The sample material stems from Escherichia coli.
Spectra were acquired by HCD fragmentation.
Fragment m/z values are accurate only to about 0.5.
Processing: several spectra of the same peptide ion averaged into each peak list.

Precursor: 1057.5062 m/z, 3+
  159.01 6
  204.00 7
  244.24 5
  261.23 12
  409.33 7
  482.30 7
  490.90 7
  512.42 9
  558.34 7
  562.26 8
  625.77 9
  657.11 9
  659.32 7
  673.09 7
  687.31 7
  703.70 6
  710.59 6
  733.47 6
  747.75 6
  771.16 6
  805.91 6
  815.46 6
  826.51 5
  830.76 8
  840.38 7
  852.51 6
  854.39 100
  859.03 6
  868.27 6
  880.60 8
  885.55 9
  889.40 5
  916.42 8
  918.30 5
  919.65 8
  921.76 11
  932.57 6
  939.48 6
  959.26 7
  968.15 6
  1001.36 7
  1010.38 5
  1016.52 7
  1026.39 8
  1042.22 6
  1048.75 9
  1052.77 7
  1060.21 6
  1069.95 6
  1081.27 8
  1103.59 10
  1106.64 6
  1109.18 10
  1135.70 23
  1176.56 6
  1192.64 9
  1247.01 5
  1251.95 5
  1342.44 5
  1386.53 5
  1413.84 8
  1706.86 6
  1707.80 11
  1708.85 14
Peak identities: 854.39 y15^2 | 261.23 b2 | 921.76 y25^3 | 1103.59 y10 | 625.77 y11^2 | 562.26 b5-H2O | 1016.52 y9 | 482.30 y4 | 968.15 y17^2 | 159.01 imm. W | 1706.86 y15 | 1247.01 y22^2
Best hit: EMFATVGENAWVEPPVYFSYGSNIHIGR
Confidence: highly likely
Formula: C146H208N36O42S; Matched intensity: 33%; Protein match: Galactoside O-acetyltransferase (lacA, P07464); Protein positions: 53-80; Species: Escherichia coli; Residues the ladder does not order: E1-M2, A4-V6, G7-W11, V12-E13, P14-Y17, Y20-I24, H25-R28